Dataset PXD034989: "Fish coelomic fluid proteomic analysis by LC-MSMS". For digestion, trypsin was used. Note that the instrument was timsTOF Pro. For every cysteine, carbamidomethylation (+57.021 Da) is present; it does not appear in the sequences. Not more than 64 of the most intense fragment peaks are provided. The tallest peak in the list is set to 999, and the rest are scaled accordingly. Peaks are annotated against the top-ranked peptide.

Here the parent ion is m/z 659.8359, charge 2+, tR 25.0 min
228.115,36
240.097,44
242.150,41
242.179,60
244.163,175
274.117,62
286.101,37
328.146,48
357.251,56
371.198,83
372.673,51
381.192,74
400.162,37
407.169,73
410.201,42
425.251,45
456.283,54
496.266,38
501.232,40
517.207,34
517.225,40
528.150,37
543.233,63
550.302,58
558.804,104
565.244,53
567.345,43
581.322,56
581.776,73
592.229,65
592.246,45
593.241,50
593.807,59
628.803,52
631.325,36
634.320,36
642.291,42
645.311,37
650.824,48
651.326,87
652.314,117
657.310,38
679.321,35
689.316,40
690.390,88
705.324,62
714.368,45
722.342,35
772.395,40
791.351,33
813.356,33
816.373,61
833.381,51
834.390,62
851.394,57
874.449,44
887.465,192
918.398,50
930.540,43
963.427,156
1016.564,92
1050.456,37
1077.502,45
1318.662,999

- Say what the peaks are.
    244.163 y2
  357.251 y3
  887.465 y7
  558.804 y9++
  592.246 b5
  705.324 b6
  833.381 b7
  550.302 y9-NH3++
  593.807 y10-NH3++
  286.101 b3-H2O
  650.824 p-H2O++
  651.326 p-NH3++
  1318.662 p

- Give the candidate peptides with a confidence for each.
  DSTKCLQEIPK
How sure: confident

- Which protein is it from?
  Serotransferrin-1 (tf1, P80426, Salmo salar), residues 638 to 648; the same sequence is also encoded elsewhere (other genes: 8).

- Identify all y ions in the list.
  y2, y3, y7 and y9.

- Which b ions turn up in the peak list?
  b5, b6 and b7.

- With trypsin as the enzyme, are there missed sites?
  The count is 1, after K4.